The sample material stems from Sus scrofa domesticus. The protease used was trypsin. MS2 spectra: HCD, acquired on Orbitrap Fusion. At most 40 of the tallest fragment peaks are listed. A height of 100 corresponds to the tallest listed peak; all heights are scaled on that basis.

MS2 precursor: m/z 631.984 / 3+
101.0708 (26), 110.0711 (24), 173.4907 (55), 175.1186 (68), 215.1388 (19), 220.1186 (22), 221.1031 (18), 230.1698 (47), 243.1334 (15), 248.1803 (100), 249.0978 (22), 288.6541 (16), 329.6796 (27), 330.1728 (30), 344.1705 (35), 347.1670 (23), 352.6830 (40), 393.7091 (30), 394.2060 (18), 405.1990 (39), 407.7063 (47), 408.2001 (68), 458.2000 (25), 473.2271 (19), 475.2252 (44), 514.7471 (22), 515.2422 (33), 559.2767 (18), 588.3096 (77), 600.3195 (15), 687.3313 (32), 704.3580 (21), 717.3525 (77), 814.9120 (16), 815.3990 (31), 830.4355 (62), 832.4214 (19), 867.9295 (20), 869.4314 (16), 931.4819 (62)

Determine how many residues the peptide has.
The peptide has 16 residues.

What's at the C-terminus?
Arginine, R.

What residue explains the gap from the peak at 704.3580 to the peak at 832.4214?
The peaks are 128.0634 apart, matching glutamine (Q) with residue mass 128.0586.

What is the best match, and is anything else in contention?
QHRPGQQMTLEIQGDR [99%]

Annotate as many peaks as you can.
y6	717.3525
y5	588.3096
b7-NH3²⁺	408.2001
y1	175.1186
y7	830.4355
y8	931.4819
b7-H2O²⁺	407.7063
y4	475.2252
b6²⁺	352.6830
b3-NH3	405.1990
b6-NH3²⁺	344.1705
b6-NH3	687.3313
a1	101.0708
y4-NH3	458.2000
imm. H	110.0711
y3	347.1670
b2-NH3	249.0978
b6	704.3580
b8-H2O²⁺	473.2271
b7	832.4214
internal-TL	215.1388
b5-NH3	559.2767
b5²⁺	288.6541
y14²⁺	814.9120
internal-LE	243.1334

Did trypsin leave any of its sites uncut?
None.

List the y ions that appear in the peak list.
y1, y3, y4, y5, y6, y7, y8 and y14.

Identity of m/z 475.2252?
That's y4 at m/z 475.2252, in other words the last 4 residues (QGDR), charge 1+.

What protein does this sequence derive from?
Complement C3 (A0A480RHT1), residues 572 to 587; number of other genes with the same peptide: 2.